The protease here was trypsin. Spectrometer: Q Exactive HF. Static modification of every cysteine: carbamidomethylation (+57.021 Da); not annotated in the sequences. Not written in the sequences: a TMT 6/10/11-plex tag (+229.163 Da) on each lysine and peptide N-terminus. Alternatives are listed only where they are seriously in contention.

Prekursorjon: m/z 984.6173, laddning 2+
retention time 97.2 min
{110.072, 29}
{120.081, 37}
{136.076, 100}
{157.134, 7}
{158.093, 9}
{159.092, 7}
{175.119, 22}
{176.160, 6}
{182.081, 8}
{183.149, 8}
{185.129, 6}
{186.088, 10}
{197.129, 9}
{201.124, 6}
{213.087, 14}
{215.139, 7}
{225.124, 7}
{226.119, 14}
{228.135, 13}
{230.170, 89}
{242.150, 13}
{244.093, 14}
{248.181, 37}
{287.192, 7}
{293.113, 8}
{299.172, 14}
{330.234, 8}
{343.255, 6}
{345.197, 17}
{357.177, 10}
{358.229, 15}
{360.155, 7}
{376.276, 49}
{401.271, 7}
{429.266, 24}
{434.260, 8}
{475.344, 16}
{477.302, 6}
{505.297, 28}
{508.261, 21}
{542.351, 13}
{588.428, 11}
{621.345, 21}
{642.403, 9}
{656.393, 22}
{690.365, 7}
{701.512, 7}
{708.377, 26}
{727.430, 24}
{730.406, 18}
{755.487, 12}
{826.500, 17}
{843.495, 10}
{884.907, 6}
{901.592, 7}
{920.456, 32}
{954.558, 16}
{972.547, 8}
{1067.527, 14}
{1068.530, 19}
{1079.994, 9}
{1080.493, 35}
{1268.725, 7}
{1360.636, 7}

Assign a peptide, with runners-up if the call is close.
GAALNAVQIAELLVK
Confidence: 99%

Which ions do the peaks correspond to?
230.170: intact tag; 287.192: b_1; 299.172: int ALN; 330.234: a_2; 358.229: b_2; 376.276: y_1; 401.271: a_3; 429.266: b_3; 475.344: y_2; 542.351: b_4; 588.428: y_3; 656.393: b_5; 701.512: y_4; 727.430: b_6; 826.500: b_7; 901.592: y_6; 954.558: b_8
Likely interfering peptide: DYISPDFYELQDAY, 2+, precursor 984.46. Ions: 182.081: y_1; 508.261: b_2; 621.345: b_3; 708.377: b_4; 920.456: b_6; 1067.527: b_7